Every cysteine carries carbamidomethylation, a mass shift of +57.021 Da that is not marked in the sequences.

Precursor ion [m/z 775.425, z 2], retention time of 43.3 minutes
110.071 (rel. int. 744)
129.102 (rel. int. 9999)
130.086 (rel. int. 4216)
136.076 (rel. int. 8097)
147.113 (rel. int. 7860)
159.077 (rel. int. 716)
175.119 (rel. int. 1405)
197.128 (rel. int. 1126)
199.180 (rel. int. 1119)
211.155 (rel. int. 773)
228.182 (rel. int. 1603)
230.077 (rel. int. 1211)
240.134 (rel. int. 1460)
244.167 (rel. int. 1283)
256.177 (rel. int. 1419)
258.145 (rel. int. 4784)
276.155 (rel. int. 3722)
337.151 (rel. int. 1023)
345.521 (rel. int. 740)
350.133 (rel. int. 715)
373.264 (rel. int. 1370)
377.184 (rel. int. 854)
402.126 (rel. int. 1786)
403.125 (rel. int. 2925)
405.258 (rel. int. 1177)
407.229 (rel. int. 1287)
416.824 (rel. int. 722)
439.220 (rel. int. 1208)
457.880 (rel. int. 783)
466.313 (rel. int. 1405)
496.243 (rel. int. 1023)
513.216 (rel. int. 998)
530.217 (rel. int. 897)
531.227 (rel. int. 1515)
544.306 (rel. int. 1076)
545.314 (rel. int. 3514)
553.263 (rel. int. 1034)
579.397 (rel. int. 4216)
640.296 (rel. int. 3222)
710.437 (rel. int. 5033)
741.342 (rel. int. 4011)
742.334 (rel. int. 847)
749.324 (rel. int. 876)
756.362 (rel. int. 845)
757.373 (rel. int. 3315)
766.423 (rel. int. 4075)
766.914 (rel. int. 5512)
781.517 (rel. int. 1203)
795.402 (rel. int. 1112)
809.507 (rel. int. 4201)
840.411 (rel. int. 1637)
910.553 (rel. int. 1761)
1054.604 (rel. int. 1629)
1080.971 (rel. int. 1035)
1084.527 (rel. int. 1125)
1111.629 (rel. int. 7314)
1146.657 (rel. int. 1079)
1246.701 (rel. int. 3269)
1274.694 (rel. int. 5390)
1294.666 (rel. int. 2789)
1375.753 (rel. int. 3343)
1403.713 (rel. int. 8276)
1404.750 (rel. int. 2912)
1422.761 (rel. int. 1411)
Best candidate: RVPILMVTSGGYQ[+0.9840]K
Reliability: firm
Modified residues: deamidation on Q13
Elemental formula: C69H116N18O20S
Source protein: Histone deacetylase 11 (HDAC11, Q96DB2)
Location: 293-306
Peak annotations:
mz,ion
129.10,y1-H2O
136.08,immonium Y
147.11,y1
1111.63,b11
766.91,parent-NH3++
1274.69,b12
710.44,b6
258.15,y2-H2O
130.09,y1-NH3
579.40,b5
809.51,b7
766.42,parent-H2O++
741.34,y7
276.16,y2
1246.70,a12
640.30,y6
1294.67,y12
910.55,b8
840.41,y8
1054.60,b10
228.18,a2
256.18,b2
466.31,b4
439.22,y3
781.52,a7
405.26,b7++
197.13,int. VP
1084.53,y10
553.26,y5
496.24,y4
350.13,int. GYQ[+0.9840]

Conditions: In terms of species, the sample is from Homo sapiens. Digested with trypsin. The spectra were recorded with HCD fragmentation.